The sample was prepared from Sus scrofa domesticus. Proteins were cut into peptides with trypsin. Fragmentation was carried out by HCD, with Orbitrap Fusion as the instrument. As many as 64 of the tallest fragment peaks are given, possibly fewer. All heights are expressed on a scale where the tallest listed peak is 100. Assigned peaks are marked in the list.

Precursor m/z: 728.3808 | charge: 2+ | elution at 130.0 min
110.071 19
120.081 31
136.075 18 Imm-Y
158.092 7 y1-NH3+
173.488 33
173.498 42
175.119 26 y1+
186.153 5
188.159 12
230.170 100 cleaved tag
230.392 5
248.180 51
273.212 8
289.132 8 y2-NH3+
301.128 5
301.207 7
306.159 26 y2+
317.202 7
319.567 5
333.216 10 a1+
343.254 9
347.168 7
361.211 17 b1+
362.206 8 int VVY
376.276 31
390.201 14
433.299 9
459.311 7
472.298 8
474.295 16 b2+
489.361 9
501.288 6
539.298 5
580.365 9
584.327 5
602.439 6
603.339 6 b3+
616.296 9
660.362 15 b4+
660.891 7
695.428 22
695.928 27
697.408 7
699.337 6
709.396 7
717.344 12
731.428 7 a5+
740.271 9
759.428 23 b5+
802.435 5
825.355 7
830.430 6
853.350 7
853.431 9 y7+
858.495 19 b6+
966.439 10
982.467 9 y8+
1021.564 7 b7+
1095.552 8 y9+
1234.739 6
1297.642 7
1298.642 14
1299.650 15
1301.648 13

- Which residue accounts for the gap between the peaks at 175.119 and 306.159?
  Here the gap is 131.040, a match for methionine (M) with its residue mass of 131.040.

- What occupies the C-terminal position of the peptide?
  Arginine, i.e. R.

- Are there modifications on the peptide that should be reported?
  Yes. Mods: a TMT 6/10/11-plex tag on the N-terminus.

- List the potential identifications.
    [TMT6plex]-MIEGVVYEMR	0.99

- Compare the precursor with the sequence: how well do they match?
  The error is +0.4 ppm relative to the theoretical m/z of 728.3805.